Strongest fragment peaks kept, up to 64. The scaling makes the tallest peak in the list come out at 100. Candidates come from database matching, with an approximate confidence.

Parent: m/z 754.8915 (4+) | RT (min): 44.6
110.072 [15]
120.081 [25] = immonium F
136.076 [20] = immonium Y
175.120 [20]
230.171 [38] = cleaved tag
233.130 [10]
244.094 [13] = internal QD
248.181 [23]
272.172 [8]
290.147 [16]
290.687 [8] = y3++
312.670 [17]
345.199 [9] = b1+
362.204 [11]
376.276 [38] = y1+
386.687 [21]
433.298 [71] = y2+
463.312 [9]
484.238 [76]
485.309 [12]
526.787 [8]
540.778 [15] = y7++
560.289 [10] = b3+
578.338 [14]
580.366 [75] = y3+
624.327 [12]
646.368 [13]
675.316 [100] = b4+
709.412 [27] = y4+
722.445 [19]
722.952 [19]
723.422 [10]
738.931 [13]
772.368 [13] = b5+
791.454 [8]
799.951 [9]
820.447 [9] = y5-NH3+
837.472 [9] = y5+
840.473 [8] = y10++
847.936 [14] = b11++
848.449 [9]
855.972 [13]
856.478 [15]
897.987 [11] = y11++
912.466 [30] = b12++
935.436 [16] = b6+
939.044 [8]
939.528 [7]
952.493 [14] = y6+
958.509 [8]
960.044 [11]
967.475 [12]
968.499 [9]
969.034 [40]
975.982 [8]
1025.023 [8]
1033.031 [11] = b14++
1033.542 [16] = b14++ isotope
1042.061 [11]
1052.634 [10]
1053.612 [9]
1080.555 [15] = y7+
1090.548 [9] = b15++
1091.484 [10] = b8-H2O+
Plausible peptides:
* (tmt)-DSQDPYSSLDK(tmt)ELQDQEFGK(tmt) (prob. 99%)
Mods: a TMT 6/10/11-plex tag on the N-terminus, a TMT 6/10/11-plex tag on K11 and a TMT 6/10/11-plex tag on K20
Calculated mass: 3015.5282 Da
Cleavages seen: 16 of 19
Source protein: Tankyrase 1 binding protein 1 (Tnks1bp1, D3ZF26)

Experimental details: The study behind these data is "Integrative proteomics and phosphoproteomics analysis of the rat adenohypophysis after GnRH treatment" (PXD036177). Organism: Rattus norvegicus. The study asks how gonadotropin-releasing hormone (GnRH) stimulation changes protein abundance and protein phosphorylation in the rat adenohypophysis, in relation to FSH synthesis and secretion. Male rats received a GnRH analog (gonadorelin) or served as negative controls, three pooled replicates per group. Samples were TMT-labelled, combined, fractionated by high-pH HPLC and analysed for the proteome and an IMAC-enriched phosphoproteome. Recorded for this sample: material: adenohypophysis; multiplexed conditions: negative control and GnRH (gonadorelin) treated. Peptides were generated by digestion with trypsin. The spectra come from Q Exactive HF, and fragmentation was by HCD.